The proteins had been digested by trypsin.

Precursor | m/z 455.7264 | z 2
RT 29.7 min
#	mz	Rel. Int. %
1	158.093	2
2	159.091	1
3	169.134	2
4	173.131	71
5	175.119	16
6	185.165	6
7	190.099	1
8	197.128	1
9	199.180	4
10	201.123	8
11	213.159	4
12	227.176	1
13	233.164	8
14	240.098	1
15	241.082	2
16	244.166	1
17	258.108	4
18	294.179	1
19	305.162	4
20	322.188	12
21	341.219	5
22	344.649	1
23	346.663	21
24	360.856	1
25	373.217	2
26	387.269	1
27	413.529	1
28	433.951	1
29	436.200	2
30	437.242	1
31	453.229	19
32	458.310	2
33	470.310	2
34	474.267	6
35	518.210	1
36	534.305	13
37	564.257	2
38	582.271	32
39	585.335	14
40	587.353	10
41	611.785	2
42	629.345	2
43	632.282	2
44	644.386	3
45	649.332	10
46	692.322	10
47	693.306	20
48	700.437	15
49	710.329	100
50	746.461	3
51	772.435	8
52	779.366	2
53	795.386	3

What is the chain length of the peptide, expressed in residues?
The peptide is 7 residues long.

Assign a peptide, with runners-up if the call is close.
SIQEMFR
Certainty: 99%

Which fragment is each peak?
y1-NH3: 158.093
a2: 173.131
y1: 175.119
b2: 201.123
QE-H2O internal: 240.098
QE internal: 258.108
y2-NH3: 305.162
y2: 322.188
y5-H2O++: 346.663
y3-NH3: 436.200
y3: 453.229
y4-H2O: 564.257
y4: 582.271
y5-H2O: 692.322
y5-NH3: 693.306
y5: 710.329

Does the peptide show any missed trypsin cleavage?
Zero.

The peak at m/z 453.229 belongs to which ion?
The peak at m/z 453.229 comes from y3, that is, the last 3 residues (MFR), charge 1+.

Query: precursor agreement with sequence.
Compared with the calculated m/z (455.7262), the error amounts to +0.4 ppm.

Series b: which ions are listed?
b2.